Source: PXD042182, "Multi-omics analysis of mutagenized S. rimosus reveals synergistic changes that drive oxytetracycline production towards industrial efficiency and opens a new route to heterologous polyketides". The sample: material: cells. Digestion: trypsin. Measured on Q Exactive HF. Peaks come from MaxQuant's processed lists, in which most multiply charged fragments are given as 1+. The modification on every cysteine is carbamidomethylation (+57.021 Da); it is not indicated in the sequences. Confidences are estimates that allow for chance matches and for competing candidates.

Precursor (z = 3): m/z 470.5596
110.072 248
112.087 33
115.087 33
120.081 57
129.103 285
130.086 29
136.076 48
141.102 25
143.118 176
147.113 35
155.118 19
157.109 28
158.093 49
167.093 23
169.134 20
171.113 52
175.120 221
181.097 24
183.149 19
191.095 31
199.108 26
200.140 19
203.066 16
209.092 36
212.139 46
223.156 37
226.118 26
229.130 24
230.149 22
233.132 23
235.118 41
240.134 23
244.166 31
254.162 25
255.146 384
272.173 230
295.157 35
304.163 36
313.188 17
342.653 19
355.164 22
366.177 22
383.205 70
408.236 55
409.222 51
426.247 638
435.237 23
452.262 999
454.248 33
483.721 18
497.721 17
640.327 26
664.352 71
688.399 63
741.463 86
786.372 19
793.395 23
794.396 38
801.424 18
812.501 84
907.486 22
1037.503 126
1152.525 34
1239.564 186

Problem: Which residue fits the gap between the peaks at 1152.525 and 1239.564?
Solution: Peak-to-peak difference 87.039; matches serine (S), residue mass 87.032.

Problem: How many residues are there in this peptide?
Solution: 12 residues.

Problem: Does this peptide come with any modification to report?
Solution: No, none.

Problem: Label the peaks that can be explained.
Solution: 175.120 (y_1+ +R); 304.163 (y_2+ +E); 295.157 (y_4++ +RE); 1037.503 (y_8+); 1152.525 (y_9+ +D); 1239.564 (y_10+ +S); 171.113 (b_2+ +AV); 157.109 (y_1-H2O+); 158.093 (y_1-NH3+); 786.372 (y_6-NH3+); 240.134 (b_3-H2O+); 355.164 (b_4-H2O+); 143.118 (a_2+); 230.149 (a_3+); 112.087 (Imm-R-NH3); 136.076 (Imm-Y)

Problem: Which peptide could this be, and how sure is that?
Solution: AVSDAYVDREER
Posterior probability: 0.99
Other candidates: nothing close

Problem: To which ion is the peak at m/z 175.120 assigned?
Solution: m/z 175.120: y_1+, the last residue (R), charge 1+.